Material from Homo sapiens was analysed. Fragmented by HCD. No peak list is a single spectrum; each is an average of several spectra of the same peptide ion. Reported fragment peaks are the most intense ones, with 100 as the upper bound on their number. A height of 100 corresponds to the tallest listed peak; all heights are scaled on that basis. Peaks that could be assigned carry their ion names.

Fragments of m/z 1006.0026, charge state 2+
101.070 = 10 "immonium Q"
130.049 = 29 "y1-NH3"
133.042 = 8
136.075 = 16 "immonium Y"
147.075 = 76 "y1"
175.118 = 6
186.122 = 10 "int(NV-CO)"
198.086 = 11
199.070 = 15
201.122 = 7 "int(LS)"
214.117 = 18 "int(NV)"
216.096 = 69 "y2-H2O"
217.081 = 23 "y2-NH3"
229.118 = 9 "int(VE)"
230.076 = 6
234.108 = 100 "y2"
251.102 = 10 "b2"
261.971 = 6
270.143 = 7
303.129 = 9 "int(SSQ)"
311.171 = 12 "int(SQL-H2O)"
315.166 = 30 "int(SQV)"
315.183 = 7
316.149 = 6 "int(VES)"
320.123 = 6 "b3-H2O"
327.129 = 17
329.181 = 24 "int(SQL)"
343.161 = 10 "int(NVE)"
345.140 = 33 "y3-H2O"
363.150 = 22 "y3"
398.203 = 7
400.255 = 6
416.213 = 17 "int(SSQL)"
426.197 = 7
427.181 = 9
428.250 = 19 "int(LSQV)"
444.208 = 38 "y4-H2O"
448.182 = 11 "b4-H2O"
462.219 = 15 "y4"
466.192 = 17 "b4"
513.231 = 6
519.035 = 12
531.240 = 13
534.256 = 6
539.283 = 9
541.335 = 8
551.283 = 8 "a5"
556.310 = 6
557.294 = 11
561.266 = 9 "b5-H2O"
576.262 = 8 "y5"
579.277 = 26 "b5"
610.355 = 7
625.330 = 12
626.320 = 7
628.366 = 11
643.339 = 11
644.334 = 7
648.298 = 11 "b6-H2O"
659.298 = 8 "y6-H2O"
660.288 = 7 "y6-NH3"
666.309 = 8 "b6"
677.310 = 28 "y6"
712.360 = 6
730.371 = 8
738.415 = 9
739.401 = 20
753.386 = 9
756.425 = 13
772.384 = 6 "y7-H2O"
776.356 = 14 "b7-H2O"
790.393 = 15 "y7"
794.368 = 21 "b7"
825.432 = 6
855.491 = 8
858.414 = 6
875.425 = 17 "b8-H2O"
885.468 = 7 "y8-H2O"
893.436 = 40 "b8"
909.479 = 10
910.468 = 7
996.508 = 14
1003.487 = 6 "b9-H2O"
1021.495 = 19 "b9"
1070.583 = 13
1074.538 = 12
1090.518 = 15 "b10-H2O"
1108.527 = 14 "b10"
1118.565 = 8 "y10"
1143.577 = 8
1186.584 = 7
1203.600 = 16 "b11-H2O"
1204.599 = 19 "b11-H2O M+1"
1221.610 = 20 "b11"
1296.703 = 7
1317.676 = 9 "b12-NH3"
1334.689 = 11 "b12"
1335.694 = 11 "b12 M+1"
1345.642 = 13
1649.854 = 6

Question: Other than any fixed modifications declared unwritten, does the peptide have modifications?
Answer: None.

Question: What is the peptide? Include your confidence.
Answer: YSSQLSQVQSLITNVESQ
ID confidence: confident, 99%

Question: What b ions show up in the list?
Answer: b2, b4, b5, b6, b7, b8, b9, b10, b11 and b12.

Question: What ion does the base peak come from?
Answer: m/z 234.108 = y2; the last 2 residues (SQ), charge 1+.